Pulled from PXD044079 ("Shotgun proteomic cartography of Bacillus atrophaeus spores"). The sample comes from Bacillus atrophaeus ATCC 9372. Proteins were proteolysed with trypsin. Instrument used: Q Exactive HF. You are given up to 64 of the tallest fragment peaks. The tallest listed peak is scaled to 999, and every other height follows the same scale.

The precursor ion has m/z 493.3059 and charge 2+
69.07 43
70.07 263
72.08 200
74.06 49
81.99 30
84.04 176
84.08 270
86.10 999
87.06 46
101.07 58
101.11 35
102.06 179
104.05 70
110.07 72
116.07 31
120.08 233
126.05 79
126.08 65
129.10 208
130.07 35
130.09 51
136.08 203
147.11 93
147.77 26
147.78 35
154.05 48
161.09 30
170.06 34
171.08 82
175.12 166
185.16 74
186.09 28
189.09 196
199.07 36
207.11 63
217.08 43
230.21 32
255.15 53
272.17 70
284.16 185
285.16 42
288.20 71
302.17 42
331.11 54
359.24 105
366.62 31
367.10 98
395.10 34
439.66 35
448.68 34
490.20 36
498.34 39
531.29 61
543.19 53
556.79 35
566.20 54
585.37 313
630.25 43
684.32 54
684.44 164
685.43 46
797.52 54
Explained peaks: y_1+ 175.12; y_2+ 272.17; y_4+ 498.34; y_5+ 585.37; y_6+ 684.44; y_7+ 797.52; b_2+ 189.09; b_3+ 302.17; y_2-NH3+ 255.15; b_2-H2O+ 171.08; b_3-H2O+ 284.16; a_2+ 161.09; Imm-P 70.07; Imm-V 72.08; Imm-T 74.06; Imm-L/I 86.10
Putative IDs:
1) STLVSLIPR	99%
PTMs: none
Calculated monoisotopic mass: 984.5968 Da
Precursor error: +0.5 ppm
Intensity explained: 47%